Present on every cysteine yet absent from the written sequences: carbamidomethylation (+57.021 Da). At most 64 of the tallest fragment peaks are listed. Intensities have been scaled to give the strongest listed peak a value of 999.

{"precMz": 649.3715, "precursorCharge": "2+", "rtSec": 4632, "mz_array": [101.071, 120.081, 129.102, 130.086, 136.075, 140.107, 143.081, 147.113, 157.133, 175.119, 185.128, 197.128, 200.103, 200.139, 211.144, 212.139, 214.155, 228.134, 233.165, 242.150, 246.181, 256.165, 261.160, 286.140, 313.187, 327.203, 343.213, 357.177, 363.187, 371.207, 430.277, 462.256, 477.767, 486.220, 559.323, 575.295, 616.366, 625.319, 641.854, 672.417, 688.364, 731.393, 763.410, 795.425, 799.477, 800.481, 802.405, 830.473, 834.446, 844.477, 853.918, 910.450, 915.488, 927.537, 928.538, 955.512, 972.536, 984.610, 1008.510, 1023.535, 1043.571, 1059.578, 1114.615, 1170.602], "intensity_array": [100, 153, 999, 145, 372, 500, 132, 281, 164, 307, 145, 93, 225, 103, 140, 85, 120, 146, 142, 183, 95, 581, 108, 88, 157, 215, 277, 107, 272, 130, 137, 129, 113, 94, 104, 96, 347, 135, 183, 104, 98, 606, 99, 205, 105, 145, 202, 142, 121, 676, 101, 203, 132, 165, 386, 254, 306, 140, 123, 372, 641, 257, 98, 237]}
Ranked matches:
1) K(+56.03)WQQLQAK(+56.03)R (confidence 35%)
Measured neutral mass: 1296.728 Da
Fragment annotation:
- 101.07: imm Q
- 157.13: a1
- 175.12: y1
- 343.21: a2
- 371.21: b2
- 430.28: y3
- 799.48: y6
- 927.54: y7

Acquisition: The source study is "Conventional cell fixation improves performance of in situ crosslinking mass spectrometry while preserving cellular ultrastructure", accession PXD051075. The study covers Escherichia coli and Homo sapiens. Live, formaldehyde-fixed or fixed+permeabilized A549 cells labeled with 1 mM NHS ester for 30 min, Tris-quenched, formaldehyde reversed by boiling, SP3 cleanup, trypsin digest, C18 ZipTip; nanoLC C18 50 cm, Orbitrap Eclipse DDA stepped HCD. The protease here was trypsin. Fragmentation: HCD; instrument: Orbitrap Eclipse.